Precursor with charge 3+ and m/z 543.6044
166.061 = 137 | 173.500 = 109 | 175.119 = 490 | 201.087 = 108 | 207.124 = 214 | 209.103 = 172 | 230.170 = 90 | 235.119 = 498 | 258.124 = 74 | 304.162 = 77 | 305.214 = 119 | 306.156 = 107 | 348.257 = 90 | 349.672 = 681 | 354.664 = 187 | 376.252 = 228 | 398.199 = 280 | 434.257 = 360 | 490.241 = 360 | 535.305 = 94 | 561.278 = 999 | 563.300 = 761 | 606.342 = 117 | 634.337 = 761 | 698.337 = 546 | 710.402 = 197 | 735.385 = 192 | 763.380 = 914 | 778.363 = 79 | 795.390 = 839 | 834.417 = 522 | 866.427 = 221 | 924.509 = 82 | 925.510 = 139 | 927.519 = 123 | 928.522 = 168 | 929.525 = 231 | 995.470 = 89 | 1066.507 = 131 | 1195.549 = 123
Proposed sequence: [TMTpro]-EEAEAPHAWER (99%)
PTMs: a TMTpro tag on the N-terminus | Calculated mass: 1627.7915 Da | Precursor error: -0.1 ppm | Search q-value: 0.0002 | Observed mass: 1627.791 Da | Stretches of unproven order: none
Annotated peaks: y1 (175.119), int EA (201.087), int PH-28 (207.124), int HA (209.103), int PH (235.119), int AW (258.124), y2 (304.162), intact tag (305.214), int APH (306.156), y5^2+ (349.672), y6^2+ (398.199), b1 (434.257), y3 (490.241), a2 (535.305), y4 (561.278), b2 (563.300), a3 (606.342), b3 (634.337), y5 (698.337), a4 (735.385), b4 (763.380), y6-17 (778.363), y6 (795.390), b5 (834.417), y7 (866.427), y8 (995.470), y9 (1066.507), y10 (1195.549)

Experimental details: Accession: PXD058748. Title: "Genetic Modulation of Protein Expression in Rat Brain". Sample origin: Rattus norvegicus. Experimental condition: material: whole brain. Digestion was done with trypsin. Recorded with HCD fragmentation (instrument: Orbitrap Fusion).